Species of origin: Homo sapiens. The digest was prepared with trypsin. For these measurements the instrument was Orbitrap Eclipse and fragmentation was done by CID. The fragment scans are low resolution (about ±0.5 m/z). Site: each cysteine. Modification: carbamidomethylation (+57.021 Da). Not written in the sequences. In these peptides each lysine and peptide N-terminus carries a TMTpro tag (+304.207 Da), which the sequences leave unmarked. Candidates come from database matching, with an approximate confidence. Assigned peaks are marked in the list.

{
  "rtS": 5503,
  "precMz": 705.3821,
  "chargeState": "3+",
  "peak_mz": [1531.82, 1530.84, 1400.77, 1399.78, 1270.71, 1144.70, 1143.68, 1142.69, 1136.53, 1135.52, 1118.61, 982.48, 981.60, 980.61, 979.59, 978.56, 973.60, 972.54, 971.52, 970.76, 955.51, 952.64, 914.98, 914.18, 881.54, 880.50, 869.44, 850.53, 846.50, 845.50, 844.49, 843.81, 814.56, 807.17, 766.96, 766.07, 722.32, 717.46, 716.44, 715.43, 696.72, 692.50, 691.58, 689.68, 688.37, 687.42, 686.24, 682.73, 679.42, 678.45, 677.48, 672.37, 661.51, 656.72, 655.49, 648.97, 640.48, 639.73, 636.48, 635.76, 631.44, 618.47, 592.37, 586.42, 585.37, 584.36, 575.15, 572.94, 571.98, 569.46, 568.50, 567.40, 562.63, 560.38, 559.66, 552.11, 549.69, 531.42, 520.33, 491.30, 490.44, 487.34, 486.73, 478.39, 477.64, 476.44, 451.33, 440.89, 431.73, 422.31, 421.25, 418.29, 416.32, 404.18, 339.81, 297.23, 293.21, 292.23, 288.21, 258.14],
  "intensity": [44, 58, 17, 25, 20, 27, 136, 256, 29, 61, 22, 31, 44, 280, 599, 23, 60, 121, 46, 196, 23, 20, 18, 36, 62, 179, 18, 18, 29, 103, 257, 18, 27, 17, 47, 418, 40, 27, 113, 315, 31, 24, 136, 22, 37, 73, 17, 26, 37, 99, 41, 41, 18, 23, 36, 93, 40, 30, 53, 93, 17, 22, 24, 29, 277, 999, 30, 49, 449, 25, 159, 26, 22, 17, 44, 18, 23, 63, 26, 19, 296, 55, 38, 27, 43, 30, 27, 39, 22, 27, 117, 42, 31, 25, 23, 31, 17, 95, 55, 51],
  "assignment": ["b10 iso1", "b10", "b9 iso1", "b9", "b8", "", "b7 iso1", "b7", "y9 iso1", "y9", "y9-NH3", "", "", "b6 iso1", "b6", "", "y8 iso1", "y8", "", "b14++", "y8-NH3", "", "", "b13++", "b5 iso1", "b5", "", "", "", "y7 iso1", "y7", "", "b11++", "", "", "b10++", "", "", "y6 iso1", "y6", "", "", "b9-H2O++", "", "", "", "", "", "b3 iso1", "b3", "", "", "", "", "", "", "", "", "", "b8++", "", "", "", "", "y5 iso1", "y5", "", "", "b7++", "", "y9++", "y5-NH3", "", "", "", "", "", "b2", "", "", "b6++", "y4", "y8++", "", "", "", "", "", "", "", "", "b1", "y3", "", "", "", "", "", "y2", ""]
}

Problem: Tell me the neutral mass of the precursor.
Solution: That works out to 2113.124 Da: (m/z − 1.00728) × 3.

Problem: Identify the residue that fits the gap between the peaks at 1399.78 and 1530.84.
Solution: The spacing of 131.06 matches methionine (M), whose residue mass is 131.04.

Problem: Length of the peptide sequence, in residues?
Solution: Its length is 15 residues.

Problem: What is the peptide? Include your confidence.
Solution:
* LLFSDVYQEMPAQLR (prob. 99%)